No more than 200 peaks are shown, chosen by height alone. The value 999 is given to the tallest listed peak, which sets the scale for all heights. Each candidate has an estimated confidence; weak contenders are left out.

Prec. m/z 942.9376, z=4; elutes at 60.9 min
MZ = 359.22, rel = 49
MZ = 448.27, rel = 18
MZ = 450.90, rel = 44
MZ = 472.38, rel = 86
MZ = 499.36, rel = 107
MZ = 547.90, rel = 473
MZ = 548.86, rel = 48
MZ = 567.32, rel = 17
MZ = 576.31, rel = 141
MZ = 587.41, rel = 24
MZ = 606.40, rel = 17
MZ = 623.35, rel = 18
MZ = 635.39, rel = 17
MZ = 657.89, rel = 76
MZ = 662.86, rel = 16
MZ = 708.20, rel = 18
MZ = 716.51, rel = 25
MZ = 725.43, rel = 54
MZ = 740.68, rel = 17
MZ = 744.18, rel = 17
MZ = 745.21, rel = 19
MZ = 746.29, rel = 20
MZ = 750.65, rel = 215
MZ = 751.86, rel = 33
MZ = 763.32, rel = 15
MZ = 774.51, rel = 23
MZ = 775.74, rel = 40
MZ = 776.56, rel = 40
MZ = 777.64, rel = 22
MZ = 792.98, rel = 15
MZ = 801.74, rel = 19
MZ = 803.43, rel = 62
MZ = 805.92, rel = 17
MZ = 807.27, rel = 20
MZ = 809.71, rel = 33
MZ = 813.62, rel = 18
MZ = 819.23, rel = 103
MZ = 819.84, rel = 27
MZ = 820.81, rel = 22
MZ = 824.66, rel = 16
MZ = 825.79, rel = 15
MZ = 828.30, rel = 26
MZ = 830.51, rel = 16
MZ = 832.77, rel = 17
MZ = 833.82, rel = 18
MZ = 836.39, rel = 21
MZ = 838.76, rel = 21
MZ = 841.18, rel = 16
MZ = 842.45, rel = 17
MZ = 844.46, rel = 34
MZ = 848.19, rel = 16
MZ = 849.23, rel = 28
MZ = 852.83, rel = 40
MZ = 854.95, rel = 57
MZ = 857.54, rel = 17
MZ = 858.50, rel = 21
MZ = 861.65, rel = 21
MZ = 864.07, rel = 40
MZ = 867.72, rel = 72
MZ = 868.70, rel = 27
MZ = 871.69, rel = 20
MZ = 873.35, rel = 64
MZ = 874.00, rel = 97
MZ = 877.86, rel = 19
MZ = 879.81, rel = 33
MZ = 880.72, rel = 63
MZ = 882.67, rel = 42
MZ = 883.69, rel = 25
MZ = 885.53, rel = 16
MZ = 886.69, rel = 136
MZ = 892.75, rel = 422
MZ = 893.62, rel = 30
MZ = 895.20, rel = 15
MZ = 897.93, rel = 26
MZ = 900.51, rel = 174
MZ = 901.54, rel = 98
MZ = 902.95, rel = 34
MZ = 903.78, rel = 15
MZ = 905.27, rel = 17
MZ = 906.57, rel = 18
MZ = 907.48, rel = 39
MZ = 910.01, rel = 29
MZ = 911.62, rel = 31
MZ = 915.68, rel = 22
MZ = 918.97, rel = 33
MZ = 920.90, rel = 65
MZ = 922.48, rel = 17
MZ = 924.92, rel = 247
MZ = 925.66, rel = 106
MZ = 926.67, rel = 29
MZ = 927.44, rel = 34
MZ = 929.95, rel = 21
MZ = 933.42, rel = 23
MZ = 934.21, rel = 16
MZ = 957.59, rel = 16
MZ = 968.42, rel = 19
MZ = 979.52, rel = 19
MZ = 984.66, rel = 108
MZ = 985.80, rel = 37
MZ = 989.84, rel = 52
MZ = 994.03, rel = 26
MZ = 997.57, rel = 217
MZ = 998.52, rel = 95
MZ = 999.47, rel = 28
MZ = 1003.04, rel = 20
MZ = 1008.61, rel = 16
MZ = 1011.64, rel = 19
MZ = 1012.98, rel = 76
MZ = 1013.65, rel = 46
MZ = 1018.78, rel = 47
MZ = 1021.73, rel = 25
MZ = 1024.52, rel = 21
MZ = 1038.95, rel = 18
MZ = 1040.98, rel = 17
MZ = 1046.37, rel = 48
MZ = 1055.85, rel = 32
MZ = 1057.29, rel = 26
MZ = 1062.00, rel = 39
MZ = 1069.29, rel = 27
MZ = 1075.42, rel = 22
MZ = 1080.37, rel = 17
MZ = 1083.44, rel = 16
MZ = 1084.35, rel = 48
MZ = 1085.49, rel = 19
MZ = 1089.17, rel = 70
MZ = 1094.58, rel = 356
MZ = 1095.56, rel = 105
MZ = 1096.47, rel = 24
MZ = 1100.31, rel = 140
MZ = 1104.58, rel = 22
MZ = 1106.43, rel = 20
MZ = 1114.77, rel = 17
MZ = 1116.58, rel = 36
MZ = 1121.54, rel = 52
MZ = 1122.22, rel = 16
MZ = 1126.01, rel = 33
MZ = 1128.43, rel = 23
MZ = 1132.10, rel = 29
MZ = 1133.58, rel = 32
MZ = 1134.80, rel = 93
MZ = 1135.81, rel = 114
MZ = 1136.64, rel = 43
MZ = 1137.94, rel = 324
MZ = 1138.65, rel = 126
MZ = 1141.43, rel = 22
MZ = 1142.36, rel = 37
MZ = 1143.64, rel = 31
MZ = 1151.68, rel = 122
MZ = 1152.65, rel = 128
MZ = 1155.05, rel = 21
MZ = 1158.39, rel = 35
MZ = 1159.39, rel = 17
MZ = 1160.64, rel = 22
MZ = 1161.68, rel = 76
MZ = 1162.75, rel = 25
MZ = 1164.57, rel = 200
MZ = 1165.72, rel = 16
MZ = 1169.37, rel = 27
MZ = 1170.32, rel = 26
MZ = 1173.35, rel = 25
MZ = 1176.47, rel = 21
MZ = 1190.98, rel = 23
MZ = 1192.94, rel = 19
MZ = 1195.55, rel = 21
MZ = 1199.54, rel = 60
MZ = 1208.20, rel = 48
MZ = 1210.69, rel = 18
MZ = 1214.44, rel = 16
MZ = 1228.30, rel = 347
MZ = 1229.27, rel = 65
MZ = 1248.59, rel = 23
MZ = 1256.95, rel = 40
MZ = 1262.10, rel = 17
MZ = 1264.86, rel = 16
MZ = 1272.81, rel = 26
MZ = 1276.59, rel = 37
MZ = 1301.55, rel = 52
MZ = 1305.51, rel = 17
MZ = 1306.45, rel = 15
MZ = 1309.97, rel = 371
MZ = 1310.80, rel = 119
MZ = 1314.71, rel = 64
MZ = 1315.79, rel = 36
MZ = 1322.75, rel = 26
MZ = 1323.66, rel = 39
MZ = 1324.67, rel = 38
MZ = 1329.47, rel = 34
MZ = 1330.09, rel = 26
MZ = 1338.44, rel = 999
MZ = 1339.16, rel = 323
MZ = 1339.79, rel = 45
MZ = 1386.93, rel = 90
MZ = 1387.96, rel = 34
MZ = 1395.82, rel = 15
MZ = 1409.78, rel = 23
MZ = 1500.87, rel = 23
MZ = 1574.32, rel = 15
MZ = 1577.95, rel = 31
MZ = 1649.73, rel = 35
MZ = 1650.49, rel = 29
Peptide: FMELLEEIHGSGRPGEGQGPM[Oxidation]GEYGPPPSEDLPSR (confidence 0.98)
Calculated monoisotopic mass: 3767.7196 Da | Bond coverage: 13 of 34 | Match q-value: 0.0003 | Observed mass: 3767.721 Da
Annotation: b25^2+ (1338.44); y10^2+ (547.90); b24^2+ (1309.97); y10 (1094.58); b23^2+ (1228.30); b32^3+ (1137.94); b26^3+ (924.92); y9 (997.57); b13^2+ (750.65); y8 (900.51); y11^2+ (576.31); y11 (1151.68); y22^2+ (1135.81); b18^2+ (984.66); y9^2+ (499.36); y10 iso1 (1095.56); b23^3+ (819.23); y9 iso1 (998.52); b26^2+ (1386.93); y4 (472.38); y12 (1314.71); y7 (803.43); y3 (359.22); y12 iso1 (1315.79); y11-18 (1133.58); y19^2+ (994.03); y6 (716.51); y5 (587.41)

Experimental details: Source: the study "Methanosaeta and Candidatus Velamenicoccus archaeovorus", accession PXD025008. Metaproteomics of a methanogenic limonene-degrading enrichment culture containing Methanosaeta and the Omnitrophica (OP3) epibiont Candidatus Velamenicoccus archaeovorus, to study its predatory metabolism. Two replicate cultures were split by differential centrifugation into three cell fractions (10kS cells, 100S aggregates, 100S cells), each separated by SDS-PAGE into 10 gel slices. Experimental condition: run type: fraction series; organism: Methanosaeta and Candidatus Velamenicoccus archaeovorus (enrichment culture); material: cells; medium: methanogenic medium with limonene as carbon source; fraction: gel slice 10. enzyme=trypsin. Recorded with CID fragmentation (instrument: LTQ Orbitrap Velos). Fragment tolerance: 0.5 m/z.